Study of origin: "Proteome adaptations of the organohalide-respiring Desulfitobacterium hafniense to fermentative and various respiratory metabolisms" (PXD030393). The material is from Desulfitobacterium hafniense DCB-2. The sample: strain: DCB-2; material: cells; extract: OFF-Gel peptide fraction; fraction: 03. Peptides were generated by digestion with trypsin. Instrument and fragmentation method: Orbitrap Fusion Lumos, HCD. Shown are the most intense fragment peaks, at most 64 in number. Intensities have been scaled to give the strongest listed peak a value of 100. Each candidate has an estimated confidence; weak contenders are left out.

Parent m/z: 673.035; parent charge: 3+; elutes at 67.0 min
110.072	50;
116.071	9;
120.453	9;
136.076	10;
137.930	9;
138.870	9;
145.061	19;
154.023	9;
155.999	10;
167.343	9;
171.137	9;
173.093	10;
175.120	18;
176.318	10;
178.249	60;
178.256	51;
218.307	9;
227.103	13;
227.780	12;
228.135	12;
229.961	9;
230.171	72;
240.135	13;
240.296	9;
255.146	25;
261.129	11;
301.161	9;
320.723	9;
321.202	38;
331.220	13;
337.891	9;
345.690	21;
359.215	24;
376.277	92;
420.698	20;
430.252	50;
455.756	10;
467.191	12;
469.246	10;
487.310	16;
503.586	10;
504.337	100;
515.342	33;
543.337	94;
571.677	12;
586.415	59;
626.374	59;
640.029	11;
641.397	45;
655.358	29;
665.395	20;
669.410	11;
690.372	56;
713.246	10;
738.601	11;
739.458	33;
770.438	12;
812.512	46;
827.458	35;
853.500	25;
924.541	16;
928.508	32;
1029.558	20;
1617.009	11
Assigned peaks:
imm. H 110.07
int(AT) 173.09
int(LN) 228.14
intact tag 230.17
int(IM[Oxidation]) 261.13
y3++ 321.20
a1 331.22
b1 359.22
y1 376.28
b2 430.25
y6-H2O++ 455.76
y2-NH3 487.31
y2 504.34
a3 515.34
b3 543.34
b4-CH4SO 626.37
y3 641.40
y10-H2O++ 655.36
b4 690.37
b5-CH4SO 739.46
y4 770.44
y5 827.46
b6-CH4SO 853.50
b7-CH4SO 924.54
y6 928.51
y7 1029.56
Sequence: [TMT6plex]-EAIM[Oxidation]LNATTGEHQK[TMT6plex]
Probability: 99%
Chemical formula: C80[13C]8H147N21[15N]2O28S
Cleavages seen: 11 of 13
Source protein: Uncharacterized protein (Dhaf_0992, B8FYG5)
Protein's organism: Desulfitobacterium hafniense
Neutral mass: 2016.083 Da
Order not fixed by the main ion series: L5-A7